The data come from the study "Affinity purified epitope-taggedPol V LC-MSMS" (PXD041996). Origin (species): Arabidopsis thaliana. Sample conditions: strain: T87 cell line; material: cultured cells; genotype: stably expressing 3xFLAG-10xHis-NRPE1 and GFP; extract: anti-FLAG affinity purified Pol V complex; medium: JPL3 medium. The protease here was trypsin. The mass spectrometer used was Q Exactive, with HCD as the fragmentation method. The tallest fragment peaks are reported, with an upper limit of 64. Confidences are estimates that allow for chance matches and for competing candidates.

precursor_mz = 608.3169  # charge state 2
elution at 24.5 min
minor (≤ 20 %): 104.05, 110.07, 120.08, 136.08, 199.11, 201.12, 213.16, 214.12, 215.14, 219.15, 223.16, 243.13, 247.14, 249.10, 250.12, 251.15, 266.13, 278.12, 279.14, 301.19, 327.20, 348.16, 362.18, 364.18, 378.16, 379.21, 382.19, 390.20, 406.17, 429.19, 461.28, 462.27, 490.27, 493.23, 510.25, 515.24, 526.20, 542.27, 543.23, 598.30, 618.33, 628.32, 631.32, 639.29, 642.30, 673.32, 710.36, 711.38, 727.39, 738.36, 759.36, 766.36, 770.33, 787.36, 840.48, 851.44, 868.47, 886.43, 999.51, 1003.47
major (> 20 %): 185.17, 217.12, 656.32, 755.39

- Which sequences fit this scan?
  LVNYQHLMPT
Confidence: 99%
Other contenders: none

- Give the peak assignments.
  imm. M = 104.05 | imm. H = 110.07 | imm. Y = 136.08 | a2 = 185.17 | y2-H2O = 199.11 | b2 = 213.16 | internal-VN = 214.12 | y2 = 217.12 | internal-HL-CO = 223.16 | internal-NY-CO = 250.12 | internal-HL = 251.15 | internal-QH = 266.13 | internal-NY = 278.12 | b3 = 327.20 | y3 = 348.16 | internal-QHL = 379.21 | internal-HLM = 382.19 | internal-NYQ = 406.17 | internal-YQH = 429.19 | b4 = 490.27 | internal-QHLM = 510.25 | internal-YQHL = 542.27 | internal-NYQH = 543.23 | y5 = 598.30 | b5 = 618.33 | a6 = 727.39 | b6-NH3 = 738.36 | b6 = 755.39 | a7 = 840.48 | b7-NH3 = 851.44 | b7 = 868.47 | b8 = 999.51 | y8 = 1003.47

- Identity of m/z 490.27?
  m/z 490.27 is due to b4, that is, the first 4 residues (LVNY), charge 1+.

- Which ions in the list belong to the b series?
  b2, b3, b4, b5, b6, b7 and b8.

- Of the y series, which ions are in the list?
  y2, y3, y5 and y8.

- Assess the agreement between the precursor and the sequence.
  The deviation from the calculated m/z of 608.3132 is +6.1 ppm.